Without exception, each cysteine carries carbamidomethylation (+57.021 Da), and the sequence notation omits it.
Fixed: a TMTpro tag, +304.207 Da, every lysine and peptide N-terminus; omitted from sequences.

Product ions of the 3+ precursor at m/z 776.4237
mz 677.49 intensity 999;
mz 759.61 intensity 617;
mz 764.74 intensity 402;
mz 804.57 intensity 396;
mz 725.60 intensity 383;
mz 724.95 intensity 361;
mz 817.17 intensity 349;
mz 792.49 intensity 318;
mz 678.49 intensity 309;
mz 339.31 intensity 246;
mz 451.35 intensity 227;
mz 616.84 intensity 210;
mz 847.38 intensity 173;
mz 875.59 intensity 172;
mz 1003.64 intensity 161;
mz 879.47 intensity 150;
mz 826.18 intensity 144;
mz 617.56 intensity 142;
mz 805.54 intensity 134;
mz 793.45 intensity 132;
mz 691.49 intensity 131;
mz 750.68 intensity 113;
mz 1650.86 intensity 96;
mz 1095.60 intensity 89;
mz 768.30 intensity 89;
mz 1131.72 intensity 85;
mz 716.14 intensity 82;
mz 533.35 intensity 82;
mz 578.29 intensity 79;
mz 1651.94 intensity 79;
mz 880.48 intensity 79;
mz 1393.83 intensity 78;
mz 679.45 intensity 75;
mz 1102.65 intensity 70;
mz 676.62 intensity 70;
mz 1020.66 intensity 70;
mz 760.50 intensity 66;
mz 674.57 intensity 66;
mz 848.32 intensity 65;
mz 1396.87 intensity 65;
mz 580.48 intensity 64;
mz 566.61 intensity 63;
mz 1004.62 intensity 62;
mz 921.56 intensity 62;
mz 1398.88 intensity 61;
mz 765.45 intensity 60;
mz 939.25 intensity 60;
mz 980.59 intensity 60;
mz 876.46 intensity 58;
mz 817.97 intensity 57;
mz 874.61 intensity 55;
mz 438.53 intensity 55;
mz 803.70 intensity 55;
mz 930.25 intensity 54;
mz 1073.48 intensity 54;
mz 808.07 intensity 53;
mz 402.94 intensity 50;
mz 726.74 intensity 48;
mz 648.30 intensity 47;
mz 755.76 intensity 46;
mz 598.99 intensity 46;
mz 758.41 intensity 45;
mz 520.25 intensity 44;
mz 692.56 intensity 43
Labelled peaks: 339.31 -> y_3 2+ | 451.35 -> y_1 | 566.61 -> b_8 2+ | 578.29 -> b_3 | 580.48 -> y_2 | 598.99 -> y_8 2+ | 616.84 -> b_9 2+ | 674.57 -> b_10 2+ | 677.49 -> y_3 | 678.49 -> y_3 13C | 691.49 -> b_4 | 692.56 -> b_4 13C | 716.14 -> b_11-H2O 2+ | 724.95 -> b_11 2+ | 759.61 -> b_12-H2O 2+ | 768.30 -> b_12 2+ | 792.49 -> y_4 | 793.45 -> y_4 13C | 804.57 -> b_5 | 805.54 -> b_5 13C | 817.17 -> b_13-H2O 2+ | 826.18 -> b_13 2+ | 874.61 -> b_14 2+ | 875.59 -> b_6 or y_13 2+ | 879.47 -> y_5 | 880.48 -> y_5 13C | 939.25 -> b_15 2+ | 980.59 -> y_6 | 1003.64 -> b_7 | 1004.62 -> b_7 13C | 1095.60 -> y_7 | 1131.72 -> b_8 | 1650.86 -> b_13 | 1651.94 -> b_13 13C
Candidate: SSVLIAQQTDTSDPEK (confidence 99%)
Chemical formula: C87[13C]14H169N21[15N]4O36 | Calculated mass: 2326.2513 Da | Precursor mass error: -0.9 ppm | Intensity explained: 70% | Backbone bonds with an ion: 12 of 15 | Protein match: Ran GTPase-activating protein 1 (RANGAP1, P46060) | Position in protein: 453-468 | Protein's organism: Homo sapiens | Precursor neutral mass: 2326.249 Da | Residues whose order the peaks leave open: S1-V3, A6-Q7

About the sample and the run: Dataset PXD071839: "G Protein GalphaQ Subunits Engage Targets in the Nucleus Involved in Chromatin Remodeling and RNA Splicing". Sample: Homo sapiens. enzyme=trypsin. These are CID spectra acquired on Orbitrap Fusion. Fragments were measured at unit resolution, so match them within 0.5 m/z.